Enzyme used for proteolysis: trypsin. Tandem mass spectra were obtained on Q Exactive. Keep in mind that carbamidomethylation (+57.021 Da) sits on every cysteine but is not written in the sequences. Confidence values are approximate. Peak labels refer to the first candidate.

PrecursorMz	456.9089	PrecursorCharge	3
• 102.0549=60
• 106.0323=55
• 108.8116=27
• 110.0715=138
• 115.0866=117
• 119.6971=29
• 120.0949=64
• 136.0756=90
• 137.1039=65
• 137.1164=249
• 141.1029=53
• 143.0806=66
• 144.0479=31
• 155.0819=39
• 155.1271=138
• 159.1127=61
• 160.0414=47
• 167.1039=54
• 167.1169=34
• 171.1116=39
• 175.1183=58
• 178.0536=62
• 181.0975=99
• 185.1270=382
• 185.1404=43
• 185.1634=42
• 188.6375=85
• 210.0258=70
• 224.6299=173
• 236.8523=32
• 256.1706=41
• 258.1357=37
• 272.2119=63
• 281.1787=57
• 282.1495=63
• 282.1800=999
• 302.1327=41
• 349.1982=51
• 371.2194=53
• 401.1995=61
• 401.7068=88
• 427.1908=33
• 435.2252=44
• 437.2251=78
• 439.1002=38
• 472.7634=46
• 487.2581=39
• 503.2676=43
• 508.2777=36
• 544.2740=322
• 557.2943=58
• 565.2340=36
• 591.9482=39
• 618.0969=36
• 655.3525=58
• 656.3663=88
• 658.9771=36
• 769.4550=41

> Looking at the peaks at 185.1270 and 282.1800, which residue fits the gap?
It works out to 97.0530, which fits proline (P) (residue mass 97.0528).

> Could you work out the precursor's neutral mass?
Subtract 1.00728 from the m/z and multiply the result by 3: 1367.705 Da.

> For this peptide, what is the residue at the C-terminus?
That is arginine (R).

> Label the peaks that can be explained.
- imm(E), 102.0549
- b2(2+), 167.1169
- internal AV, 171.1116
- y1, 185.1270
- b3(2+), 224.6299
- y2, 282.1800
- b7(2+), 401.7068
- b8(2+), 437.2251
- b10(2+), 544.2740
- b6-H2O, 655.3525

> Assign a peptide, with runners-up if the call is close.
R[Label:13C(6)15N(4)]R[Label:13C(6)15N(4)]DPAGEAVDPR[Label:13C(6)15N(4)]
Estimated probability: 0.98